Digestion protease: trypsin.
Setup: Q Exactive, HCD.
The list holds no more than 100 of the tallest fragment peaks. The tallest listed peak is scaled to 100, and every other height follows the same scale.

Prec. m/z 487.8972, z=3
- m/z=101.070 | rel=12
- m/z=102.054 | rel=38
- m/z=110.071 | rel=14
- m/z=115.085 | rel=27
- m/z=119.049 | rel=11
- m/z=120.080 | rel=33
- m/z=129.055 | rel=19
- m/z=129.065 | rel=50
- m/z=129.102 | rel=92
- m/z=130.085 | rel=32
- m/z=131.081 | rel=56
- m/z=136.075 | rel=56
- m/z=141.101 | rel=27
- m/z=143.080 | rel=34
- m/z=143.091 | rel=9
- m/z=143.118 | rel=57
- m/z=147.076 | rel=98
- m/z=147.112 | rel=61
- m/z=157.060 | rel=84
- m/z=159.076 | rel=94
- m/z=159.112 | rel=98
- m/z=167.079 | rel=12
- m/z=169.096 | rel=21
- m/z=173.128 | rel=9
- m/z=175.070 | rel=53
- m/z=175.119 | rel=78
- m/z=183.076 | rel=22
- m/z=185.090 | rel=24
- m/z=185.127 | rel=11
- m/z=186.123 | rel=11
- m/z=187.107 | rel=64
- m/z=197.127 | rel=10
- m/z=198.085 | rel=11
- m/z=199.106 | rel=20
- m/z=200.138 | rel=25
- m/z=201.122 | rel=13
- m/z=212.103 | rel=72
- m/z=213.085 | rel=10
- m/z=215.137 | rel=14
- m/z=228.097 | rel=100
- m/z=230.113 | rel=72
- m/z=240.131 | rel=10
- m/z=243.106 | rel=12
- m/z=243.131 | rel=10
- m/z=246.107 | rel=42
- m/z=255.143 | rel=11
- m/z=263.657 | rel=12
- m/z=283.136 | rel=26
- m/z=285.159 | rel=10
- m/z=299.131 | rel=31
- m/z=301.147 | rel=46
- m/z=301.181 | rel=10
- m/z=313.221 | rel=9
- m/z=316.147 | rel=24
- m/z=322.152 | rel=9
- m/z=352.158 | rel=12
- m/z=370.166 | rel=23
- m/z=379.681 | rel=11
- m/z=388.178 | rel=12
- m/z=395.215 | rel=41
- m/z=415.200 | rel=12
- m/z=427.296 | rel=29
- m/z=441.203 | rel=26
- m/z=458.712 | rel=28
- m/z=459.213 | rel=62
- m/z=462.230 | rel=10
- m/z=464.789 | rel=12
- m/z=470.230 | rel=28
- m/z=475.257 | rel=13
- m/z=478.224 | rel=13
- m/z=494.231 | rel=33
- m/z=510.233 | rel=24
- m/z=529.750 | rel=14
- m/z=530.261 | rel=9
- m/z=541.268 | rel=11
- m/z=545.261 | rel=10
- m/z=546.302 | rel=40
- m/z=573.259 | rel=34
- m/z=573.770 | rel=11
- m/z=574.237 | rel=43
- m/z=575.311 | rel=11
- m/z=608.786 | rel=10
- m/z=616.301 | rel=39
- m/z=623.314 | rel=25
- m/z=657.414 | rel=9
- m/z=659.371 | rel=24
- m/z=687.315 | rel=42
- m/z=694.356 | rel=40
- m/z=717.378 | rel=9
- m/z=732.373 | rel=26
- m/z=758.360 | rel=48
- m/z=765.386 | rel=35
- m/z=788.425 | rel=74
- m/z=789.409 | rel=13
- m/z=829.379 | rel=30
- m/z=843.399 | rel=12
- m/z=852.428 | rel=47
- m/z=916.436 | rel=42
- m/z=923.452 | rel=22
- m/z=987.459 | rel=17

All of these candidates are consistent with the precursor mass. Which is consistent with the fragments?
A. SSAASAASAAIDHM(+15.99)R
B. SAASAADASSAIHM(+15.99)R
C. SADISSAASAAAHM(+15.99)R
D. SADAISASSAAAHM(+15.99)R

Answer A: SSAASAASAAIDHM(+15.99)R.

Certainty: high, 99%
Marked peaks: y1 = 175.119, y2 = 322.152, y3 = 459.213, y3^2 = 230.113, y4 = 574.237, y5 = 687.315, y6 = 758.360, y6^2 = 379.681, y7 = 829.379, y7^2 = 415.200, y8 = 916.436, y8^2 = 458.712, y9 = 987.459, y9^2 = 494.231, y10^2 = 529.750, y11^2 = 573.259, y12^2 = 608.786, b2 = 175.070, b3 = 246.107, y3-CH4SO = 395.215, y3-H2O = 441.203, y6-CH4SO = 694.356, y8-CH4SO = 852.428, y11-CH4SO^2 = 541.268, b2-H2O = 157.060, b3-H2O = 228.097, b4-H2O = 299.131, a2 = 147.076, AASA internal = 301.147, imm. H = 110.071